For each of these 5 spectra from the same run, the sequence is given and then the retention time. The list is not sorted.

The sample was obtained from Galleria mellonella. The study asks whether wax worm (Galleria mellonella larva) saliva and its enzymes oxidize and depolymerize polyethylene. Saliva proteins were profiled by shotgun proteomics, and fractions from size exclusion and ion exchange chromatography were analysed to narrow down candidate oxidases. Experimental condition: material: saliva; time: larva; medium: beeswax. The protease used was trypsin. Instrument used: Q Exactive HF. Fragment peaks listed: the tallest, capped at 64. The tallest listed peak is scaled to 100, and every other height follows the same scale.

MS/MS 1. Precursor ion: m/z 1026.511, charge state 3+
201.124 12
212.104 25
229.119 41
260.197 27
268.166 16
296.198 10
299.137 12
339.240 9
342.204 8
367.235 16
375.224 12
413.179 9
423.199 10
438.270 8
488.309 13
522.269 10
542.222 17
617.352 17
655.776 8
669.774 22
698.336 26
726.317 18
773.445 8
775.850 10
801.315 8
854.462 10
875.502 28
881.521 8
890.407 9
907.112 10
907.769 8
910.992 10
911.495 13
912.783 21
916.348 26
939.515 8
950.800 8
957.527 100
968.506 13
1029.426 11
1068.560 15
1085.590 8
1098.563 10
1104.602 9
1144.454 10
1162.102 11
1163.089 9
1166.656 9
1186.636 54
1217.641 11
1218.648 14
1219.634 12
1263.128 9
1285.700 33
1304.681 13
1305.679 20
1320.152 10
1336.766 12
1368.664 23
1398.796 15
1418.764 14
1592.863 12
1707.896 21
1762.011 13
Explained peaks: 201.124 a2 | 212.104 PN internal | 229.119 b2 | 260.197 y2 | 299.137 PNS internal | 342.204 b3 | 375.224 y3 | 413.179 PNSN internal | 423.199 IN[+0.9840]GH internal | 488.309 y4 | 542.222 PNSNE internal | 617.352 y5 | 773.445 y7 | 910.992 y17^2+ | 911.495 y17^2+ iso1 | 912.783 y25^3+ | 939.515 y9-H2O | 957.527 y9 | 968.506 y18^2+ | 1068.560 y10-NH3 | 1085.590 y10 | 1186.636 y11 | 1263.128 y23^2+ | 1285.700 y12 | 1368.664 y25^2+ | 1398.796 y13 | 1592.863 y15 | 1707.896 y16
Candidates, best first:
1) IDIPNSNEC[+57.0215]VDIN[+0.9840]GHLVTQPSGVELDLK, 98%
Recorded at 56.0 min

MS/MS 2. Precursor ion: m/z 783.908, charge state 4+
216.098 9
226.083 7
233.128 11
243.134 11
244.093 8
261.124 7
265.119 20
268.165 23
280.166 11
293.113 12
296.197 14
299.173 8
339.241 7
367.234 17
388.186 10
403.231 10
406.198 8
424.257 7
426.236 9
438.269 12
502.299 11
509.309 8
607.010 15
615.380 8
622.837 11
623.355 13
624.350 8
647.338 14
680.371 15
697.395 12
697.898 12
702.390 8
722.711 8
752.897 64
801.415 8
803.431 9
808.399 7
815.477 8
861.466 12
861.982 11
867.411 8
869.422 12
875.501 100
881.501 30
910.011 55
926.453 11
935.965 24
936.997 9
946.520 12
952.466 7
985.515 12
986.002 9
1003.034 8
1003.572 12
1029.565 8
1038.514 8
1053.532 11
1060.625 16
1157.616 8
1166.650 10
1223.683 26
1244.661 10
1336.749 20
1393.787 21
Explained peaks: 216.098 TN internal | 226.083 NE-H2O internal | 233.128 PY-CO internal | 244.093 NE internal | 261.124 PY internal | 268.165 b3 | 296.197 PVV internal | 299.173 LQG internal | 339.241 a4 | 367.234 b4 | 403.231 y3 | 426.236 PSLQ internal | 438.269 b5 | 502.299 y4 | 509.309 b6 | 607.010 y15^3+ | 615.380 y5 | 623.355 b7 | 697.395 y11^2+ | 697.898 y11^2+ iso1 | 869.422 b9 | 875.501 y7 | 910.011 y15^2+ | 952.466 b10-H2O | 1060.625 y8 | 1223.683 y9 | 1336.749 y10 | 1393.787 y11
Candidates, best first:
1) APVVAANMDTTNEPSLQGLYK[+57.0215]PYIVVER, 90%
Recorded at 54.9 min

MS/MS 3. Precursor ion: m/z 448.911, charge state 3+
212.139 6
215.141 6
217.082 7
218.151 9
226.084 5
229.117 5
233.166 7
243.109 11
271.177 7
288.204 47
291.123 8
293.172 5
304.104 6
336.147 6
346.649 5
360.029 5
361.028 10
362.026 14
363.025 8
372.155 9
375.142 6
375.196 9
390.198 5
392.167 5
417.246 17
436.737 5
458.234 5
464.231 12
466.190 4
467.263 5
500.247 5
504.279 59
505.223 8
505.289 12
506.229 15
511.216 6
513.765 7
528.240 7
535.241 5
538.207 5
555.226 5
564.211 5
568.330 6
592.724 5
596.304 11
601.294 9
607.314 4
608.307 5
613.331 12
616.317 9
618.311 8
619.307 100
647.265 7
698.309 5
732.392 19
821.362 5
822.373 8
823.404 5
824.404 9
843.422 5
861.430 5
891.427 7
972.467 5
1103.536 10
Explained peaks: 217.082 SE internal | 229.117 LD internal | 243.109 NQ internal | 271.177 y2-NH3 | 288.204 y2 | 372.155 NQE internal | 417.246 y3 | 467.263 b4-NH3 | 500.247 KNQE internal | 504.279 y4 | 596.304 b5-NH3 | 601.294 y5-H2O | 607.314 y10-H2O^2+ | 613.331 b5 | 616.317 y10^2+ | 619.307 y5 | 732.392 y6 | 843.422 y7-H2O | 861.430 y7 | 972.467 y8-NH3 | 1103.536 y9
Candidates, best first:
1) LKNQELDSEIR, 99%
Recorded at 12.6 min

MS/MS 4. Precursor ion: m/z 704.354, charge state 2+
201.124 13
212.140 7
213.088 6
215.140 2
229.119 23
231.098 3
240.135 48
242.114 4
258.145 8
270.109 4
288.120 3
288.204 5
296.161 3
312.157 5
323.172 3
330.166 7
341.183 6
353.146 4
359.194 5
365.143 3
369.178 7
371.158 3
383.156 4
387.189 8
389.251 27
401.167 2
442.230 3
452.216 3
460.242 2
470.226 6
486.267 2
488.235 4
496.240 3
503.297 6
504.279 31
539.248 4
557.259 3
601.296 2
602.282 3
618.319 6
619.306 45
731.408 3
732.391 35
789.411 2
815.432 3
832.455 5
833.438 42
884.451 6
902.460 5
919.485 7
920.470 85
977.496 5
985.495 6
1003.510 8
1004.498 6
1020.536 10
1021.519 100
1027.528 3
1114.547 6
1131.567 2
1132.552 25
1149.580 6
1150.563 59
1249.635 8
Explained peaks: 201.124 TV internal | 213.088 ET-H2O internal | 215.140 TI internal | 229.119 VE internal | 231.098 ET internal | 240.135 b3-H2O | 258.145 b3 | 288.204 y2 | 312.157 TVE-H2O internal | 330.166 TVE internal | 359.194 a4 | 369.178 b4-H2O | 387.189 b4 | 389.251 y3 | 460.242 a5 | 470.226 b5-H2O | 486.267 y4-H2O | 488.235 b5 | 504.279 y4 | 557.259 b6-H2O | 601.296 y5-H2O | 602.282 y5-NH3 | 619.306 y5 | 732.391 y6 | 815.432 y7-H2O | 833.438 y7 | 902.460 y8-H2O | 920.470 y8 | 1003.510 y9-H2O | 1004.498 y9-NH3 | 1021.519 y9 | 1132.552 y10-H2O | 1150.563 y10 | 1249.635 y11
Candidates, best first:
1) GTVETSTIDN[+0.9840]TIR, 98%
Recorded at 25.2 min

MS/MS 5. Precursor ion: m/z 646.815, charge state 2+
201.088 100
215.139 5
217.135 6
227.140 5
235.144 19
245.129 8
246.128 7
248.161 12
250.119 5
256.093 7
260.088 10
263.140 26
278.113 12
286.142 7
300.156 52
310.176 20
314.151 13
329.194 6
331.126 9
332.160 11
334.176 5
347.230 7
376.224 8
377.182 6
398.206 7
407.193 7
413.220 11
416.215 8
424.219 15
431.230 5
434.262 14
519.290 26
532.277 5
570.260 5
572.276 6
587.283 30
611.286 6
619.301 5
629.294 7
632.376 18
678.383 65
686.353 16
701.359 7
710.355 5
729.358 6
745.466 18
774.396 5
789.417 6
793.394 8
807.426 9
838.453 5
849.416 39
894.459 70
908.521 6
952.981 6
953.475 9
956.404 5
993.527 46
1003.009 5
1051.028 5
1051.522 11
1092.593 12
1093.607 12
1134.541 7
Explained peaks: 256.093 b3-H2O | 310.176 y2 | 331.126 b4 | 407.193 y3-NH3 | 424.219 y3 | 570.260 y4-NH3 | 587.283 y4 | 686.353 y5 | 849.416 y6 | 1134.541 y9
Candidates, best first:
1) ASDGLYVYNYK, 99%
Recorded at 30.1 min